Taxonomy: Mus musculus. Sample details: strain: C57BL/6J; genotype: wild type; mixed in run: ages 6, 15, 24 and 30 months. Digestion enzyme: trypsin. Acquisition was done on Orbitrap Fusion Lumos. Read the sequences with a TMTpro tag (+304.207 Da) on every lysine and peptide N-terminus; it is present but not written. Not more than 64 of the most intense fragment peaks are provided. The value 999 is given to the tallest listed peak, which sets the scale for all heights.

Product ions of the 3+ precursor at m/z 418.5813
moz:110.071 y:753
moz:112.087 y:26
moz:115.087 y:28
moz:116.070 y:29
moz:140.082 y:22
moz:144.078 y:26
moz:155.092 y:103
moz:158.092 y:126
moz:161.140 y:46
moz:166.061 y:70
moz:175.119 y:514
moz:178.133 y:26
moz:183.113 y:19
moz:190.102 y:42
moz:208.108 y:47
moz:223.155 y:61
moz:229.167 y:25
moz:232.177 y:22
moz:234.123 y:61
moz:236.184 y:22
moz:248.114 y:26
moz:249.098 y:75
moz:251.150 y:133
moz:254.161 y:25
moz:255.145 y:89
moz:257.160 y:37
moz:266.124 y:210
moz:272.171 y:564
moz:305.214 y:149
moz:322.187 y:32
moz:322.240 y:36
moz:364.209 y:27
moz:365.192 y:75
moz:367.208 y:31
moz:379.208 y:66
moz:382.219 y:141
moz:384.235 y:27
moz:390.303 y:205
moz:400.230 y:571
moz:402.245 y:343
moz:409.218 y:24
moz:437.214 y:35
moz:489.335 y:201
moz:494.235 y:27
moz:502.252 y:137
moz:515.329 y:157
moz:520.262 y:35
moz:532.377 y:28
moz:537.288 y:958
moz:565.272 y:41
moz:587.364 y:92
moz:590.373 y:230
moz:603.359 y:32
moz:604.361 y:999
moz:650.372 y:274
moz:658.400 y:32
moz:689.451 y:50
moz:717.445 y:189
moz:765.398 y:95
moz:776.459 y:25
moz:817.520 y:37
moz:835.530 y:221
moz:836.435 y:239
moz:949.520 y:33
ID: IADLHQPR 99%
Modified residues: only the fixed ones
Share of listed intensity explained: 74%
Bonds covered: 7 of 7
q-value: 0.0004
Measured neutral mass: 1252.722 Da
Annotated peaks:
immonium H	110.071
immonium R-NH3	112.087
y1-NH3	158.092
y1	175.119
int. LH-CO	223.155
int. LH	251.150
y2-H2O	254.161
y2-NH3	255.145
int. HQ	266.124
y2	272.171
cleaved tag	305.214
int. LHQ	379.208
y3-H2O	382.219
a1	390.303
y3	400.230
int. ADLH	437.214
b2	489.335
int. DLHQ	494.235
y4-NH3	520.262
y4	537.288
b3	604.361
y5	650.372
a4	689.451
b4	717.445
y6	765.398
y7	836.435